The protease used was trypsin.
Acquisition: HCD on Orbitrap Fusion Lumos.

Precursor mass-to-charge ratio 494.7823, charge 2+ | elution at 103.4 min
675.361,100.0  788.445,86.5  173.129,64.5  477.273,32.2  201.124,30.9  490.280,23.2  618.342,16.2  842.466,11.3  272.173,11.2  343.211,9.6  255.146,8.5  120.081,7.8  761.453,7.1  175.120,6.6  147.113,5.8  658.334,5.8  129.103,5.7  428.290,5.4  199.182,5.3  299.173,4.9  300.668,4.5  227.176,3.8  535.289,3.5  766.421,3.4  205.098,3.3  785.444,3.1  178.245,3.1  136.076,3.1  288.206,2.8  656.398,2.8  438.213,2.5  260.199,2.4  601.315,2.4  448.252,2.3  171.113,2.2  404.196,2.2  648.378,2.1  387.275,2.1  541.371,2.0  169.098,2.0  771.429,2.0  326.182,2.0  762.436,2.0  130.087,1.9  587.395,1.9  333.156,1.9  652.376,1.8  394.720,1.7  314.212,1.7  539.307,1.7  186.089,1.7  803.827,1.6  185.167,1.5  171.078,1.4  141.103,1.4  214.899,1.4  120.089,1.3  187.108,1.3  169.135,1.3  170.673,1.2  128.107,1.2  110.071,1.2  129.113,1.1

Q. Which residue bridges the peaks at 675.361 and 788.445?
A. Observed 113.084, residue mass 113.084, matched to leucine or isoleucine (L/I).

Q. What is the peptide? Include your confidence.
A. SIIGQFAPR
Match confidence: 99%

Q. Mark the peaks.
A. 175.120 is y1; 272.173 is y2; 343.211 is y3; 490.280 is y4; 618.342 is y5; 675.361 is y6; 788.445 is y7; 201.124 is b2; 314.212 is b3; 255.146 is y2-NH3; 326.182 is y3-NH3; 601.315 is y5-NH3; 658.334 is y6-NH3; 173.129 is a2; 141.103 is int AP-CO; 169.098 is int AP; 171.113 is int IG; 186.089 is int GQ; 199.182 is int II-CO; 227.176 is int II; 299.173 is int IGQ; 333.156 is int GQF; 404.196 is int GQFA; 120.081 is immonium F; 129.113 is immonium R